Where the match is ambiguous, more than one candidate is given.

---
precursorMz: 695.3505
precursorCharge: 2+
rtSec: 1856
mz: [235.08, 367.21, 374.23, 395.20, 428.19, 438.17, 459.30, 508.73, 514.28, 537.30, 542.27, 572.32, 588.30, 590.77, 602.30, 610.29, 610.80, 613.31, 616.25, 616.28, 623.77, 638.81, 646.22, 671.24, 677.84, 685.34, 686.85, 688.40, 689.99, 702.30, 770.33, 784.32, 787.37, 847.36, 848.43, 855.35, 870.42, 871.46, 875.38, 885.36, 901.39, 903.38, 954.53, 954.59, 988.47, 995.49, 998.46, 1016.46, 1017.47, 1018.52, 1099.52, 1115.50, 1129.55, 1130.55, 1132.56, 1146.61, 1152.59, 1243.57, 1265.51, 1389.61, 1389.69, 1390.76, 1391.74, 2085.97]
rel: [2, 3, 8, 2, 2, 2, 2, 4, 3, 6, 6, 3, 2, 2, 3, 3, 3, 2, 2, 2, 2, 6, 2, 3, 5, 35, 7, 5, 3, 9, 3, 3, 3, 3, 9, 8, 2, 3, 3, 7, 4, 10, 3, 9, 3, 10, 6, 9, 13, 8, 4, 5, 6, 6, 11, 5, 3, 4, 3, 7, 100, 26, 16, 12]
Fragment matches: 374.23: y3 +INK, 688.40: y7, 848.43: y8 +C(cam), 995.49: y9 +F, 1132.56: y10 +H, 610.29: y11^2 +S, 638.81: y12^2 +G, 395.20: b4, 542.27: b5 +F, 702.30: b6 +C(cam), 903.38: b9 +GGS, 1016.46: b10 +L, 508.73: b10^2, 1129.55: b11 +I, 1243.57: b12 +N, 885.36: b9-H2O, 998.46: b10-H2O, 367.21: a4, 875.38: a9, 988.47: a10, 1389.69: p, 610.80: y11^2 iso1, 1130.55: b11 iso1
Peptide: LGSHFC(cam)GGSLINK (confident)
Molecular formula: C60H96N18O18S
Monoisotopic mass: 1388.6871 Da
Mass error: -0.4 ppm
Backbone bonds with an ion: 10 of 12

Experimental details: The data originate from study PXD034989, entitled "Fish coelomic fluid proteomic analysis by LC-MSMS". The protease used was trypsin. Data acquired on timsTOF Pro.